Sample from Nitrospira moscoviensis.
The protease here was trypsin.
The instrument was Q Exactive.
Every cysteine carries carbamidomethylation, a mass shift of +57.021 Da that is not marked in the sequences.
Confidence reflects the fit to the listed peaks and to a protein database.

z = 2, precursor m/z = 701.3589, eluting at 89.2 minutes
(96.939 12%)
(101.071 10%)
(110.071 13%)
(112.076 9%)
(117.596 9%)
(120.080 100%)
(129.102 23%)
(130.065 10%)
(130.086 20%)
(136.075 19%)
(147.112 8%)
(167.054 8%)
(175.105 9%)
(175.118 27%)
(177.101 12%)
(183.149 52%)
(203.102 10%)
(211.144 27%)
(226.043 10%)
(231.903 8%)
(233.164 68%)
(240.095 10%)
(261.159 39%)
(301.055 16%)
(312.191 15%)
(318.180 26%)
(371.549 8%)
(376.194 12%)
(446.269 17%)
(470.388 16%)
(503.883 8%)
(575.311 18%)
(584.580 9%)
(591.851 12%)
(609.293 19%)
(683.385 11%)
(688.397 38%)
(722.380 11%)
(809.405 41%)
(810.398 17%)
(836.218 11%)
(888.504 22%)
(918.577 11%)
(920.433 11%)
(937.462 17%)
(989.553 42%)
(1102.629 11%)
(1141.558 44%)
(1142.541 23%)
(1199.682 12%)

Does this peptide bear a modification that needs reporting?
No modifications to list.

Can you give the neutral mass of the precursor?
It comes to 1400.703 Da, via (m/z − 1.00728) × 2.

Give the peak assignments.
101.07 (immonium Q); 120.08 (immonium F); 175.12 (y1); 233.16 (a2); 261.16 (b2); 318.18 (b3); 376.19 (y3-NH3); 609.29 (y5); 722.38 (y6); 809.41 (y7); 920.43 (y8-NH3); 937.46 (y8); 1141.56 (y10)

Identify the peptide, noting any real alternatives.
LFGFQSISEFAR
Certainty: near certain, 99%
Other possibilities: none close
Probable co-eluting peptide: TTPLTSILEGITR [z=2] - 203.10 (b2); 446.27 (y4); 575.31 (y5); 688.40 (y6); 989.55 (y9)